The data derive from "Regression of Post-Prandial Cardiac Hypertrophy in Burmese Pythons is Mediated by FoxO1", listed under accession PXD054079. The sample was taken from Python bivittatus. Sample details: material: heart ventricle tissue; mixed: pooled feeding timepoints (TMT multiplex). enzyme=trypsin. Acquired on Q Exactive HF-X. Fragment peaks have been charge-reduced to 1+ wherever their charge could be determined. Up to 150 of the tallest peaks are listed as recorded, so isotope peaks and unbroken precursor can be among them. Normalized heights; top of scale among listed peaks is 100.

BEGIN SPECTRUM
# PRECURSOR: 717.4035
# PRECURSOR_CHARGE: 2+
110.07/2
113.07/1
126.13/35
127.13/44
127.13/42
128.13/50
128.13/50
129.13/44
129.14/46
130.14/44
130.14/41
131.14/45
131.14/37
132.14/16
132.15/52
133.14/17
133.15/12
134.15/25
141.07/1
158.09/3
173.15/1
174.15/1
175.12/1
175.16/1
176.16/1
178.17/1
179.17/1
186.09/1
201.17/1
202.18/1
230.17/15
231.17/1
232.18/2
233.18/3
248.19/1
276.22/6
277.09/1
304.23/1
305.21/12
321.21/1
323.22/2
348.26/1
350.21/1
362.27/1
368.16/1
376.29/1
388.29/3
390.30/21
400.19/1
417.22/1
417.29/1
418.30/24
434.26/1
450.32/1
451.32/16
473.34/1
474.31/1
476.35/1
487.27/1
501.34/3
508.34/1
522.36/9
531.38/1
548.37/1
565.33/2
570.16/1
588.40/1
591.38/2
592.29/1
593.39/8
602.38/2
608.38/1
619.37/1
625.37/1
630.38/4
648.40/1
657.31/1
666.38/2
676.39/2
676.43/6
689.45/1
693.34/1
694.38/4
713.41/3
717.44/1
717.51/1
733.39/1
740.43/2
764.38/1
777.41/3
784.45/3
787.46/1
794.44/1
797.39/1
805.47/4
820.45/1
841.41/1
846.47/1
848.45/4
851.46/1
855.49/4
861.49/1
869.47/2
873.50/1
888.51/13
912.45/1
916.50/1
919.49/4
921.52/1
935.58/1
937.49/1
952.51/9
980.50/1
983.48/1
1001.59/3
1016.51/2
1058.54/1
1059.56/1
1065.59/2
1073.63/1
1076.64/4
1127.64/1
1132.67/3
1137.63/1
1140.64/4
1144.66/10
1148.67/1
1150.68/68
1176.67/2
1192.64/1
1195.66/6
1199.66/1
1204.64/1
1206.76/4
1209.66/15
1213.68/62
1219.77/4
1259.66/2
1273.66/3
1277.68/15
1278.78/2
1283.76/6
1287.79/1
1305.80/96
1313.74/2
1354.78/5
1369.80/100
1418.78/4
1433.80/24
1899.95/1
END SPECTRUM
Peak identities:
451.32 y1
522.36 y2
593.39 y3
740.43 y4
869.47 y5
1016.51 y6
418.30 b1
565.33 b2
694.38 b3
841.41 b4
912.45 b5
983.48 b6
676.43 y4-CH4SO
805.47 y5-CH4SO
851.46 y5-H2O
952.51 y6-CH4SO
501.34 b2-CH4SO
630.38 b3-CH4SO
777.41 b4-CH4SO
848.45 b5-CH4SO
919.49 b6-CH4SO
390.30 a1
666.38 a3
1433.80 parent
305.21 cleaved tag
126.13 tag reporter
127.13 tag reporter
127.13 tag reporter
128.13 tag reporter
128.13 tag reporter
129.13 tag reporter
129.14 tag reporter
130.14 tag reporter
130.14 tag reporter
131.14 tag reporter
131.14 tag reporter
132.14 tag reporter
132.15 tag reporter
133.14 tag reporter
133.15 tag reporter
134.15 tag reporter
Proposed peptides: {"[TMTpro]-IM[Oxidation]EM[Oxidation]AAK[TMTpro]": 0.90}
Chemical formula: C49[13C]14H110N10[15N]4O18S2 | Share of listed intensity explained: 58% | Cleavages seen: 6 of 6 | Taxon: Python bivittatus | Precursor neutral mass: 1432.792 Da | Order not shown by the fragments: none